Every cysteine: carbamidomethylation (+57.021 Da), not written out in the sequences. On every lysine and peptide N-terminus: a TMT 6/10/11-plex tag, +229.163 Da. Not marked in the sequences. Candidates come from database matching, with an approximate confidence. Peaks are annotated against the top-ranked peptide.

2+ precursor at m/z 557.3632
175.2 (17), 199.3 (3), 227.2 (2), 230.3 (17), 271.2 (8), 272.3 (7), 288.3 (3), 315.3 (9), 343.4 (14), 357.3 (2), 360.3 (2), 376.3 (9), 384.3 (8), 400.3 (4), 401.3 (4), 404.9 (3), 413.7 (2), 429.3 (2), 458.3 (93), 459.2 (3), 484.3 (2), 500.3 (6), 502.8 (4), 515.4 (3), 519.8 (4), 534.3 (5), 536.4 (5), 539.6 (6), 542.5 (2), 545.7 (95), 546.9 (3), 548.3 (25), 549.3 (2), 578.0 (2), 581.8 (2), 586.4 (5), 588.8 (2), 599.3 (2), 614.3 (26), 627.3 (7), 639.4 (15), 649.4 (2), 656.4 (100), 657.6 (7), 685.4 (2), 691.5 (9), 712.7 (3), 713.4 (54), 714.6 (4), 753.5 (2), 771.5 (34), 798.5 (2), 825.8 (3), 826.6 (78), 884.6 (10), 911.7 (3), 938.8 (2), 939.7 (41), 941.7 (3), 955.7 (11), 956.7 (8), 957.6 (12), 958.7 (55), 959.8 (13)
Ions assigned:
mz,ion
175.2,y1 +R
288.3,y2 +I
401.3,y3 +L
656.4,y6 +GVV
771.5,y7 +D
343.4,b1 +L
458.3,b2 +D
515.4,b3 +G
614.3,b4 +V
713.4,b5 +V
826.6,b6 +L
939.7,b7 +I
271.2,y2-17
384.3,y3-17
639.4,y6-17
753.5,y7-18
315.3,a1
911.7,a7
548.3,precursor-18^2+
459.2,b2 M+1
657.6,y6 M+1
714.6,b5 M+1
Likeliest peptide: LDGVVLIR [99%]
Precursor error: -0.2 ppm; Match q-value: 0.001; Protein match: 6-deoxyerythronolide-B synthase EryA1 (PAPYR_2110, A0ABQ8UUU9); Position in protein: 546-553; Neutral mass: 1112.712 Da; Order taken from the database: none

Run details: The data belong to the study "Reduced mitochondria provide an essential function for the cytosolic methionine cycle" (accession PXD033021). Source species: Paratrimastix pyriformis. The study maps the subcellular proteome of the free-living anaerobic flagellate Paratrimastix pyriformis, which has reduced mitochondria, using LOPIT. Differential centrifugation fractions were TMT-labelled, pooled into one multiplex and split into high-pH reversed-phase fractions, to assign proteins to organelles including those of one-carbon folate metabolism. Conditions of this sample: material: cells; tmt channels: differential centrifugation subcellular fractions (LOPIT). Protein digestion was performed with trypsin. Peptides were fragmented with CID and the spectra were recorded on Orbitrap Fusion. MS2 resolution: low (0.5 m/z tolerance).